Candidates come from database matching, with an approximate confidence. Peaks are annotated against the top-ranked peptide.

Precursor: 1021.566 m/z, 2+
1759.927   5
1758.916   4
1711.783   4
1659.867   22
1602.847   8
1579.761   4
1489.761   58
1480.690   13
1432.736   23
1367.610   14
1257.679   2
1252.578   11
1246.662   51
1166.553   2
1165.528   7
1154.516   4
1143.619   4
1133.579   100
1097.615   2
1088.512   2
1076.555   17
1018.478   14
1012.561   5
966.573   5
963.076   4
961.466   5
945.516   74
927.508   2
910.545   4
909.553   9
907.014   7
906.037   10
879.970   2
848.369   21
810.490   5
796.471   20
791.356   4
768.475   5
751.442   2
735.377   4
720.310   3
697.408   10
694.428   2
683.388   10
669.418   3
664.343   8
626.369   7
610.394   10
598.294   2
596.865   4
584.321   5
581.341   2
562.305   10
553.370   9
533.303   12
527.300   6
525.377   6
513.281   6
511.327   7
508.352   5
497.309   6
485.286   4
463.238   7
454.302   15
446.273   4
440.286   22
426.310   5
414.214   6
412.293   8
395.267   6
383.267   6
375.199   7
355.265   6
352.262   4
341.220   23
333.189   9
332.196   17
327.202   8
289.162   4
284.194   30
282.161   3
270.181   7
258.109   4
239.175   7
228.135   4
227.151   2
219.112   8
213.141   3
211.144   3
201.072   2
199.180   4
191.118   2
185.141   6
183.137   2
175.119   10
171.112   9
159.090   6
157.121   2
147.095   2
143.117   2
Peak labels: 1133.579: y11; 945.516: y9; 1489.761: y14; 1246.662: y12; 284.194: b3; 1432.736: y13; 341.220: AIVG internal; 1659.867: y16; 440.286: b5; 796.471: b8; 1076.555: y10; 533.303: y5; 175.119: y1; 610.394: b7; 171.112: b2; 333.189: y3; 909.553: b9; 553.370: b6; 412.293: a5; 1602.847: y15; 327.202: VGLG internal; 664.343: y6; 270.181: IVG internal; 159.090: immonium W; 383.267: b4; 525.377: a6; 414.214: GLGW internal; 966.573: b10; 1012.561: prec-H2O++; 768.475: a8; 228.135: GLG internal; 735.377: y7; 446.273: y4; 211.144: PL internal; 927.508: y9-H2O; 879.970: y17++; 143.117: a2; 1097.615: b11
Rank 1: VAIVGLGWLGMPLAMSLSAR
Reliability: very high
Lower-ranked matches: none close
PTMs: none | Monoisotopic mass: 2041.1217 Da | Share of listed intensity explained: 63% | Bond coverage: 16 of 19 | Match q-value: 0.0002 | Measured neutral mass: 2041.117 Da
Likely also present: AFIMVLDSFGIGATEDAER [z=2] - 219.112: b2; 332.196: b3; 375.199: y3; 463.238: b4; 562.305: b5; 720.310: y6; 791.356: y7; 848.369: y8; 1018.478: y10; 1252.578: y12; 1367.610: y13; 1480.690: y14; 1579.761: y15

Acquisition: Sample species: Escherichia coli. Sample details: material: cells; extract: insoluble protein aggregates (detergent-washed pellet). For digestion, trypsin was used. Note that the instrument was Q Exactive HF.